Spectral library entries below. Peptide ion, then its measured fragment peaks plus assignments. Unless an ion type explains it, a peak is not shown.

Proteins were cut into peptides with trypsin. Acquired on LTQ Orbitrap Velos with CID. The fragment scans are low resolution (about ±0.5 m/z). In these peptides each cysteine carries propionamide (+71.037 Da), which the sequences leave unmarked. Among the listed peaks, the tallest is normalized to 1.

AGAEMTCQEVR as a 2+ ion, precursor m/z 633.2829
- 274.24|0.116 <y2+>
- 301.19|0.028 <a4+>
- 311.17|0.044 <b4-H2O+>
- 329.16|0.102 <b4+>
- 403.27|0.187 <y3+>
- 460.21|0.171 <b5+>
- 469.26|0.050 <y7++>
- 531.32|0.196 <y4+>
- 533.76|0.157 <y8++>
- 543.22|0.140 <b6-H2O+>
- 561.28|0.130 <b6+>
- 569.12|0.282 <y9++>
- 624.37|0.850 <precursor-H2O++>
- 705.37|0.629 <y5+>
- 706.36|0.099 <y5+ iso1>
- 717.27|0.080 <b7-H2O+>
- 735.32|0.058 <b7+>
- 789.42|0.046 <y6-NH3+>
- 806.45|1.000 <y6+>
- 807.39|0.200 <y6+ iso1>
- 845.39|0.032 <b8-H2O+>
- 863.35|0.082 <b8+>
- 919.48|0.063 <y7-H2O+>
- 937.49|0.625 <y7+>
- 938.49|0.132 <y7+ iso1>
- 974.55|0.041 <b9-H2O+>
- 992.42|0.124 <b9+>
- 1066.52|0.083 <y8+>
- 1067.50|0.030 <y8+ iso1>
- 1073.52|0.038 <b10-H2O+>
- 1074.50|0.044 <b10-NH3+>
- 1091.53|0.228 <b10+>
- 1092.49|0.074 <b10+ iso1>
Confidence in the match: 99%

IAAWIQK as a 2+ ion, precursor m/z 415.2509
- 147.12|0.021 <y1+>
- 157.17|0.079 <a2+>
- 185.08|0.187 <b2+>
- 256.16|0.031 <b3+>
- 371.28|0.023 <y3-NH3+>
- 388.39|0.053 <y3+>
- 442.36|0.031 <b4+>
- 555.45|0.028 <b5+>
- 574.42|0.105 <y4+>
- 645.44|1.000 <y5+>
- 646.44|0.045 <y5+ iso1>
- 666.44|0.040 <b6-NH3+>
- 683.48|0.048 <b6+>
- 716.48|0.242 <y6+>
Confidence in the match: 99%

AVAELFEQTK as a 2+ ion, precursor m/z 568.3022
- 171.09|0.070 <b2+>
- 242.09|0.073 <b3+>
- 248.17|0.053 <y2+>
- 371.25|0.142 <b4+>
- 376.21|0.124 <y3+>
- 466.29|0.072 <b5-H2O+>
- 483.27|0.337 <y8++>
- 487.37|0.053 <y4-H2O+>
- 505.26|0.364 <y4+>
- 559.39|1.000 <precursor-H2O++>
- 631.31|0.252 <b6+>
- 652.33|0.904 <y5+>
- 653.45|0.077 <y5+ iso1>
- 760.40|0.166 <b7+>
- 765.41|0.533 <y6+>
- 766.51|0.084 <y6+ iso1>
- 888.34|0.113 <b8+>
- 894.48|0.300 <y7+>
- 948.44|0.074 <y8-NH3+>
- 965.50|0.854 <y8+>
- 966.47|0.161 <y8+ iso1>
- 989.49|0.155 <b9+>
Confidence in the match: 99%